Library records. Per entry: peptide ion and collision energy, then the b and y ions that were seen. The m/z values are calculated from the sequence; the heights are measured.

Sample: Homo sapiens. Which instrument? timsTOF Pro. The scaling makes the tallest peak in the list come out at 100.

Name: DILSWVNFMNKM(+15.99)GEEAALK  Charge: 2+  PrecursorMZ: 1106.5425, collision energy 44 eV
1106.551 100 = y10;
1106.534 23 = b9;
864.413 21 = y8;
331.234 19 = y3;
260.197 9 = y2

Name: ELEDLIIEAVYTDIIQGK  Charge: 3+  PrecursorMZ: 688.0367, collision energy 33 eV
673.388 100 = y6;
445.277 90 = y4;
469.253 66 = y8 2+;
487.203 63 = b4;
1236.647 63 = y11;
558.361 59 = y5;
955.498 58 = b8;
1026.535 55 = b9;
600.288 51 = b5;
1107.604 49 = y10;
937.499 44 = y8;
1036.567 42 = y9;
826.456 41 = b7;
713.372 35 = b6;
1125.604 34 = b10;
332.193 24 = y3;
774.436 21 = y7;
372.177 13 = b3

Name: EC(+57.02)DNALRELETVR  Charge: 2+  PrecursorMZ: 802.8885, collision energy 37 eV
988.415 100 = b8;
375.235 98 = y3;
746.404 92 = y6;
1331.590 92 = b11;
703.272 81 = b6;
1230.542 64 = b10;
617.362 60 = y5

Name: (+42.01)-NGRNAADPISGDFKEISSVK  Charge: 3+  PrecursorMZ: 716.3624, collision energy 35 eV
761.393 100 = y14 2+;
1038.496 93 = b10;
371.167 92 = b7 2+;
703.880 86 = y13 2+;
555.263 71 = b5;
741.327 65 = b7;
796.912 59 = y15 2+;
626.300 53 = b6;
1406.753 43 = y13;
555.295 37 = y10 2+;
832.430 37 = y16 2+;
743.358 31 = b14 2+;
967.503 24 = y18 2+;
1592.817 23 = y15;
484.226 16 = b4;
1521.780 12 = y14

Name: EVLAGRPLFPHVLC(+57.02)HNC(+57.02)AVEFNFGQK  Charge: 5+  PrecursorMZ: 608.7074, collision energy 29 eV
479.261 100 = y4;
869.415 89 = y7;
332.193 85 = y3;
275.171 76 = y2;
540.814 76 = b10 2+;
740.373 73 = y6;
725.830 68 = y12 2+;
983.567 68 = b9;
1039.521 54 = y9;
240.134 51 = y4 2+;
600.279 49 = y10 2+;
1036.520 47 = b18 2+;
593.304 12 = y5;
968.484 12 = y8

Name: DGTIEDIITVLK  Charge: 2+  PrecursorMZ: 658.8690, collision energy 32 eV
387.187 100 = b4;
686.481 75 = y6;
1043.635 65 = y9;
274.103 47 = b3;
801.508 47 = y7;
359.265 39 = y3;
460.313 39 = y4;
573.397 22 = y5;
516.230 18 = b5;
930.551 18 = y8

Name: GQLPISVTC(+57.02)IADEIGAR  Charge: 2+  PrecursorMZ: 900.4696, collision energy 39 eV
1105.531 100 = y10;
509.308 83 = b5;
303.178 80 = y3;
1291.631 69 = y12;
545.304 50 = y5;
731.368 50 = y7;
1501.768 46 = y14;
299.171 44 = b3;
396.224 44 = b4;
1614.852 41 = y15;
660.331 40 = y6;
695.409 38 = b7;
844.452 34 = y8;
1004.483 30 = y9;
796.456 27 = b8;
1140.608 19 = b11;
1255.635 12 = b12;
596.340 10 = b6;
1204.599 10 = y11;
1069.571 9 = b10

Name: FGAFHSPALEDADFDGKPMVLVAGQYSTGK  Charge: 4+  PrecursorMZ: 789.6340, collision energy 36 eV
811.394 100 = y8;
740.357 91 = y7;
622.291 87 = b12 2+;
903.410 79 = b17 2+;
392.214 73 = y4;
560.262 73 = b5;
928.468 72 = b9;
825.930 67 = y16 2+;
464.737 61 = b9 2+;
810.852 59 = b15 2+;
1023.547 59 = y10;
555.277 58 = y5;
1017.457 58 = b19 2+;
1123.533 56 = b21 2+;
679.804 55 = b13 2+;
1066.991 55 = b20 2+;
305.182 54 = y3;
529.259 54 = b10 2+;
586.772 51 = b11 2+;
815.383 50 = b8;
647.294 48 = b6;
1114.531 47 = y21 2+;
1172.537 47 = b11;
675.858 46 = y13 2+;
899.464 46 = y17 2+;
1350.709 45 = y13;
1050.009 38 = y20 2+;
1505.670 37 = b14;
406.201 36 = y8 2+;
683.336 35 = y6;
1243.574 32 = b12;
1358.601 31 = b13;
1677.718 31 = b16;
1057.510 29 = b10;
744.346 23 = b7;
1208.586 22 = b23 2+;
1620.697 22 = b15;
956.977 21 = y18 2+;
1122.615 21 = y11;
455.735 20 = y9 2+;
910.463 20 = y9

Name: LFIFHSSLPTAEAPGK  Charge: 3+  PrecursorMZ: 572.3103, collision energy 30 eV
671.344 100 = y13 2+;
385.706 99 = y8 2+;
727.886 96 = y14 2+;
945.519 91 = b8;
442.248 83 = y9 2+;
372.224 77 = y4;
745.403 67 = b6;
770.404 67 = y8;
673.352 64 = y7;
301.187 61 = y3;
501.267 61 = y5;
572.304 56 = y6;
374.244 54 = b3;
597.809 51 = y12 2+;
261.160 47 = b2;
883.488 41 = y9;
658.371 40 = b5;
1057.552 31 = y11;
572.313 13 = b10 2+;
832.435 13 = b7;
1194.611 13 = y12

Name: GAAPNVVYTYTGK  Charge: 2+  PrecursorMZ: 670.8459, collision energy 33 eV
569.293 100 = y5;
732.356 62 = y6;
510.267 59 = b6;
468.245 42 = y4;
609.336 41 = b7;
831.425 30 = y7;
305.182 27 = y3;
1194.579 26 = b12;
930.493 25 = y8;
1141.589 17 = y10;
1044.536 14 = y9;
1212.626 14 = y11

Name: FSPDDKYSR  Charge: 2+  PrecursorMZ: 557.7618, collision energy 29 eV
553.309 100 = y4;
235.108 85 = b2;
880.416 76 = y7;
783.363 74 = y6;
425.214 68 = y3;
967.448 66 = y8;
668.336 63 = y5